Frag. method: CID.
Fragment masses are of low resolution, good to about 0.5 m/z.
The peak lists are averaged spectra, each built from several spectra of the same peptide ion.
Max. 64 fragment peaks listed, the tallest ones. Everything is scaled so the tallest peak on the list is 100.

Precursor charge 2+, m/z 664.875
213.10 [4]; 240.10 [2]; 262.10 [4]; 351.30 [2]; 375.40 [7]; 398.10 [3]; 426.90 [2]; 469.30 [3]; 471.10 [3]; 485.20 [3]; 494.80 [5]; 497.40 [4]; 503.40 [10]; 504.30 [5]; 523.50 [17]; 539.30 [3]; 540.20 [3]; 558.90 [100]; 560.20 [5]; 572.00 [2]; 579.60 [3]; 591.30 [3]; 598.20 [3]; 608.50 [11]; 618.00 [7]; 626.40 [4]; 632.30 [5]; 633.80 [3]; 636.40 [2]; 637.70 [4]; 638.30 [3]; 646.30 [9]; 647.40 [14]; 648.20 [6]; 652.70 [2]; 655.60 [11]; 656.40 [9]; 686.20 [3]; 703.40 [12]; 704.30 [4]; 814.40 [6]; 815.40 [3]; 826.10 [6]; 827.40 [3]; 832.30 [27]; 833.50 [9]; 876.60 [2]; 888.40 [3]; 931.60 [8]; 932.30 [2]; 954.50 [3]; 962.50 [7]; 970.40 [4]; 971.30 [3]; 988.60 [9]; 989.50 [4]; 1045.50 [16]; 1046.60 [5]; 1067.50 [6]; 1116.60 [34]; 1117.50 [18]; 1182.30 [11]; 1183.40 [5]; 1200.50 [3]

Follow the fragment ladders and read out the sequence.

A precursor at m/z 664.875 with charge 2+ means a neutral mass of 1327.735 Da.

Stepping through the y ions from the C-terminus, beginning from water plus a proton (19.018):
y2 262.10: +243.08 = a gap that could be D + K/Q, or E + N, or G + W, or R + S
y3 375.40: +113.30 = L/I
y4 503.40: +128.00 = K/Q
y5 632.30: +128.90 = E
y6 703.40: +71.10 = A
y7 832.30: +128.90 = E
y8 931.60: +99.30 = V
y9 988.60: +57.00 = G
y10 1045.50: +56.90 = G
y11 1116.60: +71.10 = A
The whole peptide (MH+) lies 212.14 above the last y ion, matching a gap that could be D + P, or L/I + V

The b series is read from the N-terminus and starts from a proton (1.007):
b2 213.10: +212.09 = a gap that could be D + P, or L/I + V
b ion 398.10: +185.00 = a gap that could be A + N, or G + K/Q
b ion 497.40: +99.30 = V
b ion 626.40: +129.00 = E
b ion 954.50: +328.10 = an unassigned stretch
b ion 1067.50: +113.00 = L/I
Whole peptide (MH+, less water) minus the last b ion: 243.23 = a gap that could be D + K/Q, or E + N, or G + W, or R + S

Putting the steps together: [212.09]AGGVEAE(K/Q)L[243.08]. This is not a full sequence. I and L are not distinguished.

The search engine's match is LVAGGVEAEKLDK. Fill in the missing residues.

212.09 Da is LV, whose residues add up to 212.152.
243.08 Da is DK, whose residues add up to 243.122.
Total: 1327.735 Da calculated, 1327.735 Da from the precursor.

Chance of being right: 99%
Fragment ions: b2 at 213.10, y2 at 262.10, y3 at 375.40, b5 at 398.10, y9^2+ at 494.80, b6 at 497.40, y4 at 503.40, y10^2+ at 523.50, y11^2+ at 558.90, y12^2+ or b7-H2O at 608.50, b7 at 626.40, y5 at 632.30, precursor-H2O^2+ at 655.60, y6 at 703.40, y6 isotope at 704.30, y7-H2O at 814.40, y7 at 832.30, y8 at 931.60, b10 at 954.50, y9 at 988.60, y9 isotope at 989.50, y10 at 1045.50, y10 isotope at 1046.60, b11 at 1067.50, y11 at 1116.60, y11 isotope at 1117.50